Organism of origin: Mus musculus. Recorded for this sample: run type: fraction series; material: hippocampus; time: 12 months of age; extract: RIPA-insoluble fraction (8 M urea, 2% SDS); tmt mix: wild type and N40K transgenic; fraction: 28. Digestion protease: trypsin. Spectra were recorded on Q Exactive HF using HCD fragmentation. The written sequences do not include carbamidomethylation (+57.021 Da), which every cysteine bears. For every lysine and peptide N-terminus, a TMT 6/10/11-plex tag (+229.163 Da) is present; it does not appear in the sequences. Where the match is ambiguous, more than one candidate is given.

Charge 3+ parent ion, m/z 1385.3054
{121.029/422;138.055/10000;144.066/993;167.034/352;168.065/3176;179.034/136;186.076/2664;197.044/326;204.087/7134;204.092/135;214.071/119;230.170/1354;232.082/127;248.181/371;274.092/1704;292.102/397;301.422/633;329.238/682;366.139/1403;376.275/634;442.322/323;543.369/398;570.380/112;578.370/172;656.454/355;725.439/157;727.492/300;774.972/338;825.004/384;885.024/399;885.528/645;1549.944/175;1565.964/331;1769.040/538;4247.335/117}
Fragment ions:
138.055	HexNAc fragment oxonium
144.066	HexNAc fragment oxonium
168.065	HexNAc-2H2O oxonium
186.076	HexNAc-H2O oxonium
204.087	HexNAc oxonium
230.170	cleaved tag
329.238	b1
366.139	HexHexNAc oxonium
376.275	y1
442.322	b2
543.369	b3
578.370	y3
656.454	b4
725.439	y4
727.492	b5
885.024	Y1++
885.528	Y1++ 13C
1565.964	Y0
1769.040	Y1
Likeliest peptide: VLTLANFTTK with an N-glycan of about 2588 Da, composition not settled, probability 90%